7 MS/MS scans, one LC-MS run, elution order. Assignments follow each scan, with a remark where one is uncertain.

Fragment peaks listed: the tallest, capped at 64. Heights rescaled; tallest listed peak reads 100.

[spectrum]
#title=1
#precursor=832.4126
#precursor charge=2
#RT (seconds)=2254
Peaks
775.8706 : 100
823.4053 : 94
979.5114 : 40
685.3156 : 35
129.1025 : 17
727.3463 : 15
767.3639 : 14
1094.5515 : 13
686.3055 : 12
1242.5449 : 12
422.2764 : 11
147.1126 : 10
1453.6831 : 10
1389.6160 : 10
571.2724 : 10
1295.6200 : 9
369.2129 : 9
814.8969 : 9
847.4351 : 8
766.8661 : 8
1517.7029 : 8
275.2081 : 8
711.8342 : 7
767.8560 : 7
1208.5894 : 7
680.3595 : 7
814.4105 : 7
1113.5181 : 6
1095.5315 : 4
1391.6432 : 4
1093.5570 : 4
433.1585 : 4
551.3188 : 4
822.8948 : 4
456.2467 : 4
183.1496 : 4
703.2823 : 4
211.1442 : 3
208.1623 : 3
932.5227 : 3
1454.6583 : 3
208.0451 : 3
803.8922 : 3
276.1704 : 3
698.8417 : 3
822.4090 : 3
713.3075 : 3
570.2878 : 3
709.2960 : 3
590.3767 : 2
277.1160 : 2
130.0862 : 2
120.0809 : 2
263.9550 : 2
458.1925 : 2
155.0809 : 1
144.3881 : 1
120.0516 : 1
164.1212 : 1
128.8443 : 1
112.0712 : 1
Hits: {"IPGTSNN(+0.98)GLEEEFKK": 0.98}
Interpreted peaks:
775.87 y14++
823.41 p-H2O++
979.51 y8
685.32 b7
129.10 y1-H2O
727.35 y13++
767.36 y14-NH3++
1242.54 b12
422.28 y3
147.11 y1
1453.68 y13
1389.62 b13
1295.62 y11
369.21 b4
766.87 y14-H2O++
1517.70 b14
275.21 y2
1208.59 y10
680.36 y5
1113.52 b11
551.32 y4
456.25 b5
183.15 a2
211.14 b2
276.17 internal-FK
698.84 y12++
570.29 b6
277.12 internal-EF
130.09 y1-NH3
120.08 imm. F
155.08 internal-PG

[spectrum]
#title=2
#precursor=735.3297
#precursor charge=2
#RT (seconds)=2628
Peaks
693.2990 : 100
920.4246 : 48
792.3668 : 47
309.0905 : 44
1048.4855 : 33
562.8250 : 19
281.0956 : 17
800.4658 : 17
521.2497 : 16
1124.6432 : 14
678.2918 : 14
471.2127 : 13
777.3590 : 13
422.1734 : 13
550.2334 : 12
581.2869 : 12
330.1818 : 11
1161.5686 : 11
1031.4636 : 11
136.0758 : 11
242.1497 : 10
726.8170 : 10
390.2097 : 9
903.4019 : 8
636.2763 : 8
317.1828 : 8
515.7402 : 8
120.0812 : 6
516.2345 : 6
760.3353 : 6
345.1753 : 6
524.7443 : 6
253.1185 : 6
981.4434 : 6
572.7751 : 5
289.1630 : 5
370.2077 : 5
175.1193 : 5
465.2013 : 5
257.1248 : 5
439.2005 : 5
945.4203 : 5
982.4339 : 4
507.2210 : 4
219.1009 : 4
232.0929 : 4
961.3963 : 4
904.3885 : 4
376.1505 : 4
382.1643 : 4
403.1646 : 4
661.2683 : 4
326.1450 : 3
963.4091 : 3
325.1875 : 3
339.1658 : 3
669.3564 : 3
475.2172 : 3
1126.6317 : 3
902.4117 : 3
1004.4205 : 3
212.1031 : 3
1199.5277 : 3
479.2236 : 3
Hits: {"FC(+57.02)IQ(+0.98)QVGDMTNR": 0.95}
Interpreted peaks:
693.30 y6
920.42 y8
792.37 y7
521.25 y4
678.29 b5
777.36 b6
550.23 b4
1031.46 y9-H2O
726.82 p-NH3++
390.21 y3
903.40 y8-NH3
636.28 y5
120.08 imm. F
516.23 y9-H2O++
760.34 b6-NH3
572.78 y10-H2O++
289.16 y2
175.12 y1
403.16 internal-C(+57.02)IQ(+0.98)
661.27 b5-NH3
902.41 y8-H2O

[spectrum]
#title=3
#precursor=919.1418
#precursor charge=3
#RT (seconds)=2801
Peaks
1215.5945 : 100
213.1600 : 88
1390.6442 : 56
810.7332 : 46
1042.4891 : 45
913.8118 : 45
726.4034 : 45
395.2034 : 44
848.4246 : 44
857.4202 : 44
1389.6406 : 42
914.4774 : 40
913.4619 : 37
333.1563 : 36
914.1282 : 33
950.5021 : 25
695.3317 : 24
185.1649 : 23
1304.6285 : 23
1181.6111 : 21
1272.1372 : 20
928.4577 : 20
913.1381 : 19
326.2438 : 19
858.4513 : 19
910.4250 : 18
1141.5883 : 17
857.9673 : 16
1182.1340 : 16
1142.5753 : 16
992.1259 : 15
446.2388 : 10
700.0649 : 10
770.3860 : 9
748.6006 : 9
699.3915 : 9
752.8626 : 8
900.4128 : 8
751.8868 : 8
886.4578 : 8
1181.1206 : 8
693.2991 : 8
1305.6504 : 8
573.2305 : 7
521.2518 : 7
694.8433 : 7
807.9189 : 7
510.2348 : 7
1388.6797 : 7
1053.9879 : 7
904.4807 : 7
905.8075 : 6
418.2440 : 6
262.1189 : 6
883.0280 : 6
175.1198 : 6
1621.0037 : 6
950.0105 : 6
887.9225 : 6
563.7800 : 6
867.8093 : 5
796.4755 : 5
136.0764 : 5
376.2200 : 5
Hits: {"VIIPVKRGEENTDYVNASFIDGYR": 0.90}
Interpreted peaks:
1215.59 y21++
213.16 b2
810.73 y21+++
1042.49 y9
726.40 b13++
395.20 y3
848.42 y22+++
857.42 y7
914.48 b16++
913.46 p-NH3+++
185.16 a2
1304.63 y11
1272.14 y22++
928.46 y8
913.14 p-H2O+++
326.24 b3
770.39 y6
1181.12 b21++
807.92 b14++
510.23 y4
175.12 y1
950.01 b17++
136.08 imm. Y

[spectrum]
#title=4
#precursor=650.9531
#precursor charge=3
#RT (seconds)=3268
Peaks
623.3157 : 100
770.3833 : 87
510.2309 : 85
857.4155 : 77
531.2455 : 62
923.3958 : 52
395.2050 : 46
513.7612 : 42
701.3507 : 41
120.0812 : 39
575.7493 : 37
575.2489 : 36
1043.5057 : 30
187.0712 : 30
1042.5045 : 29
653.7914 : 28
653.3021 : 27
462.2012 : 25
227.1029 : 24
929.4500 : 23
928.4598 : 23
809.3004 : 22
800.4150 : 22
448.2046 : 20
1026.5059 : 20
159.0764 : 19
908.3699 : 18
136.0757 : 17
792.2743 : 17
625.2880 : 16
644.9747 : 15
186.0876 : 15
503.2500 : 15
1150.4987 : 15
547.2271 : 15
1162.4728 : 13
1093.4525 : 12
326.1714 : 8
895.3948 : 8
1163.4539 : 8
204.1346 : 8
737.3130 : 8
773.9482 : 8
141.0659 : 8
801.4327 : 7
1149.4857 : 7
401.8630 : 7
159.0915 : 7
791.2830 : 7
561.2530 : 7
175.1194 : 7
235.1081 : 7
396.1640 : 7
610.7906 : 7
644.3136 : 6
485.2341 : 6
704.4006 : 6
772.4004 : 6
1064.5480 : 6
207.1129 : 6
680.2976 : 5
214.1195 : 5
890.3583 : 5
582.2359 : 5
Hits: {"GEENTDYVNASFIDGYR isolated at M+1": 0.90}
Interpreted peaks:
623.32 y5
770.38 y6
510.23 y4
857.42 y7
395.21 y3
120.08 imm. F
1043.51 y9 isotope
187.07 b2
1042.50 y9
928.46 y8
809.30 b7
159.08 a2
908.37 b8
136.08 imm. Y
792.27 b7-NH3
186.09 internal-NA
1162.47 b11-H2O
1093.45 b10
1163.45 b11-NH3
791.28 b7-H2O
175.12 y1
235.11 internal-SF
644.31 y11-NH3++
207.11 internal-SF-CO
214.12 internal-VN
890.36 b8-H2O

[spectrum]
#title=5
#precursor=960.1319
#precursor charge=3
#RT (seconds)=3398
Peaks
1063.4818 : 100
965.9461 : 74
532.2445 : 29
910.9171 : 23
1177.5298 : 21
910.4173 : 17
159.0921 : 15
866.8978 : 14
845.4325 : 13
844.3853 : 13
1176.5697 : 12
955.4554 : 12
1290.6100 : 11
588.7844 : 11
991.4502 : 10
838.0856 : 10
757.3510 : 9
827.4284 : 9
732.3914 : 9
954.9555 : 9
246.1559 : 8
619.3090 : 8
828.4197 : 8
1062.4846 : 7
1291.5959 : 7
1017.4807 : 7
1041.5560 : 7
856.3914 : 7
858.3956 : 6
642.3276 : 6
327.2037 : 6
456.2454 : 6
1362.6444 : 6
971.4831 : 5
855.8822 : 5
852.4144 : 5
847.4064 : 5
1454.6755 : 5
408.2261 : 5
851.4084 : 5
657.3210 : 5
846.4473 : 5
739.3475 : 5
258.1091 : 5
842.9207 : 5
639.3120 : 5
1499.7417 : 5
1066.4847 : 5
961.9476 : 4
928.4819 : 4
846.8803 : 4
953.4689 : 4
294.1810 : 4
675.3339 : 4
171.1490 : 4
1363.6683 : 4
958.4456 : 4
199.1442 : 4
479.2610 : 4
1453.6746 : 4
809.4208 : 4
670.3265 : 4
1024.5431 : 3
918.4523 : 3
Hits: {"TASTNSIGITISPN(+0.98)GTWLPDNQFTDAR": 0.90}
Interpreted peaks:
1063.48 y9
532.24 y9++
910.92 y16++ isotope
910.42 y16++
159.09 imm. W
866.90 y15++
845.43 b9
1176.57 y10
588.78 y10++
827.43 b9-H2O
246.16 y2
828.42 b9-NH3
1017.48 y18++
1041.56 b11-H2O
858.40 y15-NH3++
1362.64 y11
852.41 y7 isotope
851.41 y7
657.32 b7-H2O
1499.74 b16-NH3
928.48 b10-H2O
675.33 b7
958.45 y17-NH3++

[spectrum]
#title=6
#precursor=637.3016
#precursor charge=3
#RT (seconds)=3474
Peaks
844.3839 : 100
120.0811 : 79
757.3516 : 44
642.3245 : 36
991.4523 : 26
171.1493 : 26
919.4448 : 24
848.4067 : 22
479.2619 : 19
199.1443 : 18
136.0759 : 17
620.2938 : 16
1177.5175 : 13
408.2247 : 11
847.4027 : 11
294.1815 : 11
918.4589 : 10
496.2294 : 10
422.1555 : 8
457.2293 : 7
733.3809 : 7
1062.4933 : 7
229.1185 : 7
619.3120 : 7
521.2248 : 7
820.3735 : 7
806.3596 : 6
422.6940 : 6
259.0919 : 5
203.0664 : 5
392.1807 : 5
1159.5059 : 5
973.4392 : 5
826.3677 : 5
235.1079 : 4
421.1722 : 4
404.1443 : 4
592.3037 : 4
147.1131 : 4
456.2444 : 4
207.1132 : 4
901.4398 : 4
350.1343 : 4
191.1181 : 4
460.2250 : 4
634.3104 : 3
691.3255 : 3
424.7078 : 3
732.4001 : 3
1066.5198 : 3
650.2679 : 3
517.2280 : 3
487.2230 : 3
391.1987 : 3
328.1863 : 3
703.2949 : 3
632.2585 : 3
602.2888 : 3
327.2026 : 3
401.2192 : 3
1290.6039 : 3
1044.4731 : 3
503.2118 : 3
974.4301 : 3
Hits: {"VVQ(+0.98)EYIDAFSDYANFK": 0.99}
Interpreted peaks:
844.38 y7
120.08 imm. F
757.35 y6
642.32 y5
991.45 y8
171.15 a2
919.44 b8
848.41 b7
479.26 y4
199.14 b2
136.08 imm. Y
620.29 b5
1177.52 y10
408.22 y3
294.18 y2
496.23 y8++
422.16 internal-Q(+0.98)EY
457.23 b4
733.38 b6
1062.49 y9
229.12 internal-VQ(+0.98)
521.22 internal-VQ(+0.98)EY
422.69 y7++
259.09 internal-Q(+0.98)E
203.07 internal-SD
392.18 internal-YID
1159.51 y10-H2O
973.44 y8-H2O
826.37 y7-H2O
235.11 internal-FS
421.17 internal-DAFS
404.14 internal-Q(+0.98)EY-H2O
147.11 y1
207.11 internal-FS-CO
901.44 b8-H2O
350.13 internal-FSD
1066.52 b9
487.22 y8-H2O++
391.20 y3-NH3
328.19 b3
602.29 b5-H2O
1290.60 y11
1044.47 y9-H2O
974.43 y8-NH3

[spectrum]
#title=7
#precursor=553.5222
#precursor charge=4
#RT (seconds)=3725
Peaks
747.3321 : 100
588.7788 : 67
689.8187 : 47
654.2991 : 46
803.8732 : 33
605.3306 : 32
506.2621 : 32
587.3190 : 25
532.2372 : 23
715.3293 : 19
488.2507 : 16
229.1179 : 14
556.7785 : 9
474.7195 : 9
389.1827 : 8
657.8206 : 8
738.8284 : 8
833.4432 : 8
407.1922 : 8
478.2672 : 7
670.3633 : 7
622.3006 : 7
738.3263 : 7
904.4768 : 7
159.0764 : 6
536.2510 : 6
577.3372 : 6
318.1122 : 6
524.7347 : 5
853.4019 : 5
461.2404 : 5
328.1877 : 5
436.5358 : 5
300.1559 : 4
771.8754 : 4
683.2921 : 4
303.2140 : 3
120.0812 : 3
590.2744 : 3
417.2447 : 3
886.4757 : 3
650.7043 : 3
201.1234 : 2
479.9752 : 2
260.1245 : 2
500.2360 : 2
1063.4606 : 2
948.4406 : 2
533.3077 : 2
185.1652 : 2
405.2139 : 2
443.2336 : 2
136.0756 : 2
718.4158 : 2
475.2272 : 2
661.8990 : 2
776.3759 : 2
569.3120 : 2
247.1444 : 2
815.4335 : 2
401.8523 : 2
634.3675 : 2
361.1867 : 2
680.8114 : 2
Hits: {"TGTFVVIDAMLDM(+15.99)MHTERK": 0.50, "TGTFVVIDAMLDMM(+15.99)HTERK": 0.50}
Same sequence; the site is what is uncertain.
Interpreted peaks (first sequence):
747.33 y12++
588.78 y9++
689.82 y11++
654.30 y10++
803.87 y13++
605.33 b6
506.26 b5
587.32 b6-H2O
532.24 y8++
715.33 y12-CH4SO++
488.25 b5-H2O
229.12 internal-ID
556.78 y9-CH4SO++
474.72 y7++
389.18 b4-H2O
657.82 y11-CH4SO++
738.83 y12-H2O++ isotope
833.44 b8
407.19 b4
478.27 a5
670.36 y5
622.30 y10-CH4SO++
738.33 y12-H2O++
904.48 b9
159.08 b2
536.25 y13+++
577.34 a6
318.11 internal-DAM
853.40 y14++
328.19 internal-VID
436.54 y10+++
300.16 internal-IDA
771.88 y13-CH4SO++
303.21 y2
120.08 imm. F
886.48 b9-H2O
201.12 internal-ID-CO
260.12 b3
500.24 y8-CH4SO++
1063.46 y8
948.44 y7
533.31 y4
405.21 internal-GTFV
718.42 b7
247.14 internal-FV
815.43 b8-H2O
680.81 y11-H2O++

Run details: Biological source: Homo sapiens. For digestion, trypsin was used. Ion dissociation was performed by HCD.